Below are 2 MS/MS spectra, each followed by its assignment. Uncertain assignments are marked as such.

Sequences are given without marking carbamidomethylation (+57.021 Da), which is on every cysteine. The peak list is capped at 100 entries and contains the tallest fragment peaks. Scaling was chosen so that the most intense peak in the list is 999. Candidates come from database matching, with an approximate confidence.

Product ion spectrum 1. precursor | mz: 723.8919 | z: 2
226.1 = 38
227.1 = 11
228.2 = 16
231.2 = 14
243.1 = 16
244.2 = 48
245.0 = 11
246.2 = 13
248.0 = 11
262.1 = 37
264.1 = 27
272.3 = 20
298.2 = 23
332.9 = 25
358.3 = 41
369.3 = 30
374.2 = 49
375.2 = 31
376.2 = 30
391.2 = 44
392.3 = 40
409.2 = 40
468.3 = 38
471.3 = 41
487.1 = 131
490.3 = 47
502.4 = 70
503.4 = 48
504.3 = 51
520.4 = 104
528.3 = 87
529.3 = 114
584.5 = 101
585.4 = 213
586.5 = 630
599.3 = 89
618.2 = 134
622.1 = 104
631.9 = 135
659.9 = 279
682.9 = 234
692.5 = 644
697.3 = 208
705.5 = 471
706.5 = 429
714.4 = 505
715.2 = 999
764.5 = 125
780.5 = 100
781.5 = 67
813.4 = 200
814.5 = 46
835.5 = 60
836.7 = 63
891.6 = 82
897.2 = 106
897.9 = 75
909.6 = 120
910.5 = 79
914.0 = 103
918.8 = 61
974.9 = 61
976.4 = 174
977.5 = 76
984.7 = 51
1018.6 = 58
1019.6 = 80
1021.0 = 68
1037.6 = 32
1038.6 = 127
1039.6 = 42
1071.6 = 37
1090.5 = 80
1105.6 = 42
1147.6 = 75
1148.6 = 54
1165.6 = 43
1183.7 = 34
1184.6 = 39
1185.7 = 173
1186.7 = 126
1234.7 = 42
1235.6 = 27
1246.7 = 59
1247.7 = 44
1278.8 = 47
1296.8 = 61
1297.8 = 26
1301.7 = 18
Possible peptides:
#1 EK[+4.0251]FEEM[+15.9949]IQQIK[+4.0251] (0.99)
Monoisotopic mass: 1445.7676 Da
Intensity explained: 27%
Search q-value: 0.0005
Ion assignments: 244.2 = b2-H2O | 246.2 = y2-H2O | 264.1 = y2 | 374.2 = y3-H2O | 391.2 = b3-H2O | 409.2 = b3 | 502.4 = y4-H2O | 520.4 = y4 or b4-H2O | 528.3 = b8(2+) | 584.5 = y9-H2O(2+) | 715.2 = prec-H2O(2+) | 780.5 = y6 | 891.6 = y7-H2O | 909.6 = y7 | 1037.6 = b8-H2O | 1038.6 = y8 | 1039.6 = y8+i | 1165.6 = b9-H2O | 1183.7 = b9 | 1185.7 = y9 | 1186.7 = y9+i | 1278.8 = b10-H2O | 1296.8 = b10 | 1297.8 = b10+i

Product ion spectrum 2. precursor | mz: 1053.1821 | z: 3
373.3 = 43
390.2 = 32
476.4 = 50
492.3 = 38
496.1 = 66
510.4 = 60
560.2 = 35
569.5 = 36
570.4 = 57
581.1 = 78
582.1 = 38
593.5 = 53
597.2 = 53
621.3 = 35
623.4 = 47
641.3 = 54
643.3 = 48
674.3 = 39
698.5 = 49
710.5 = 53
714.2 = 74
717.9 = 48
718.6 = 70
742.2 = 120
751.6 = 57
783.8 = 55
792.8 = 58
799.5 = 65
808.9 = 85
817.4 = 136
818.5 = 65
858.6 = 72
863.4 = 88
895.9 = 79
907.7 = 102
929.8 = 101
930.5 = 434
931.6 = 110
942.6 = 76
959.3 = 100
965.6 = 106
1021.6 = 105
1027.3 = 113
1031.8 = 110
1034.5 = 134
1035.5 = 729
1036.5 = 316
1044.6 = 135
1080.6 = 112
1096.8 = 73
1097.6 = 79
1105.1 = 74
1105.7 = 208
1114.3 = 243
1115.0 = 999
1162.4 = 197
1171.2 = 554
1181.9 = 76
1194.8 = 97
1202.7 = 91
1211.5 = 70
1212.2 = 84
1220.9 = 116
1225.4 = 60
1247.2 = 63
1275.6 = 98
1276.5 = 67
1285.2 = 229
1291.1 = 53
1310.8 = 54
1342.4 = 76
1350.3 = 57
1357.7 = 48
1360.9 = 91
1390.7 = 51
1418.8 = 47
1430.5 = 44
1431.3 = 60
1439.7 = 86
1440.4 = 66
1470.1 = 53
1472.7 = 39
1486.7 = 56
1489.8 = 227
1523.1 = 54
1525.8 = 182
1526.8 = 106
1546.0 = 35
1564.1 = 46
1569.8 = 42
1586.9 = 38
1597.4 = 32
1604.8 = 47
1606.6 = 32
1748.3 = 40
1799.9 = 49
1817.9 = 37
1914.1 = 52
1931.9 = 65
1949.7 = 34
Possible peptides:
#1 AFADALEVIPMALSENSGM[+15.9949]NPIQTMTEVR[+6.0201] (0.75)
#2 AFADALEVIPM[+15.9949]ALSENSGMNPIQTMTEVR[+6.0201] (0.25)
The peaks do not settle the modification site.
Ion assignments (best match): 510.4 = y4 | 641.3 = y5 | 742.2 = y6 | 817.4 = b8 | 818.5 = b8+i | 930.5 = b9 | 931.6 = b9+i | 1027.3 = b10 | 1080.6 = y9 | 1105.7 = y20-H2O(2+) | 1115.0 = y20(2+) | 1162.4 = y21-H2O(2+) or y21-NH3(2+) | 1171.2 = y21(2+) | 1194.8 = y10 | 1220.9 = y22(2+) | 1285.2 = y23(2+) | 1439.7 = b27(2+) | 1470.1 = y27(2+)

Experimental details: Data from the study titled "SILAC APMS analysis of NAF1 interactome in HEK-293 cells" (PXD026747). The sample comes from Homo sapiens. Digest: trypsin. Mass spectrometer: LTQ Orbitrap Elite. Expect fragment mass errors of up to 0.5 m/z.